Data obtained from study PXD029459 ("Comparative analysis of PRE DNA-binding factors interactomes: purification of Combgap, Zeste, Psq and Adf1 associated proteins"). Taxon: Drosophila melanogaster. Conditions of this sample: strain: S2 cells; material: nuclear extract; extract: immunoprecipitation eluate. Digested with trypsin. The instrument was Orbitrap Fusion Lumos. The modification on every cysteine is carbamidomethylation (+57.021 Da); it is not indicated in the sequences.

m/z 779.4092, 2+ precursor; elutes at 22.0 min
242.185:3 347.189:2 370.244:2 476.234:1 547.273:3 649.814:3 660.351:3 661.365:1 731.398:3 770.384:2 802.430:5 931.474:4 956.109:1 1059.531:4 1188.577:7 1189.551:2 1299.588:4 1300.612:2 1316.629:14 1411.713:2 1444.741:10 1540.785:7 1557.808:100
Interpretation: LKQEQEAALAEAEK
Match confidence: 99%
Modifications: none | Formula: C66H112N18O25 | Monoisotopic mass: 1556.8046 Da | Bonds covered: 12 of 13 | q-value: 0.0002 | Protein match: LP03547p (Srlp, Q9VG69) | Residues: 331-344 | Residues the ladder does not order: A12-E13
Identified fragments: 1557.808 -> parent | 1316.629 -> y12 | 1444.741 -> y13 | 1188.577 -> y11 | 802.430 -> y8 | 1059.531 -> y10 | 931.474 -> y9 | 1299.588 -> y12-NH3 | 242.185 -> b2 | 731.398 -> y7 | 649.814 -> y12-H2O++ | 547.273 -> y5 | 660.351 -> y6 | 347.189 -> y3 | 1411.713 -> b13 | 370.244 -> b3 | 476.234 -> y4